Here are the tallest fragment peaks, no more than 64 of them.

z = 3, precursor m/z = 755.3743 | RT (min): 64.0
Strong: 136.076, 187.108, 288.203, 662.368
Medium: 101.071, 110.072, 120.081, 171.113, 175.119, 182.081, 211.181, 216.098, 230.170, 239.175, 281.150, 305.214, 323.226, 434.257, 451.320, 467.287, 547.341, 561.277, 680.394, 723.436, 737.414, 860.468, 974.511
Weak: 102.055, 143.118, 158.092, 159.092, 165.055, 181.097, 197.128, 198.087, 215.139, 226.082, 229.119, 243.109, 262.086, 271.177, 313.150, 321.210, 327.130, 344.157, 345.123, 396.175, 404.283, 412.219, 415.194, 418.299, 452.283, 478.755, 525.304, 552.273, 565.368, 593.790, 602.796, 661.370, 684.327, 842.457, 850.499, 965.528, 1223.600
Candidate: (+304.21)-ELDPTNM(+15.99)TYITNQAAVY, probability 0.90
Theoretical neutral mass: 2263.1003 Da
Mass error: +0.3 ppm
Intensity explained: 36%
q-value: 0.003
Organism: Homo sapiens
Peptide ends: one end was not made by the enzyme
Residues the ladder does not order: P4-T5, M7-A15
Peak identities:
182.081  y1
281.150  y2
434.257  b1
547.341  b2
662.368  b3
860.468  b5
974.511  b6
842.457  b5-18
313.150  PTN internal
344.157  TNQ internal
415.194  TNQA internal
101.071  imm(Q)
102.055  imm(E)
136.076  imm(Y)
305.214  whole tag

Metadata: organism=Homo sapiens. Sample conditions: strain: PC3; fraction: 7. The digest was prepared with trypsin. MS2 spectra: HCD, acquired on Q Exactive.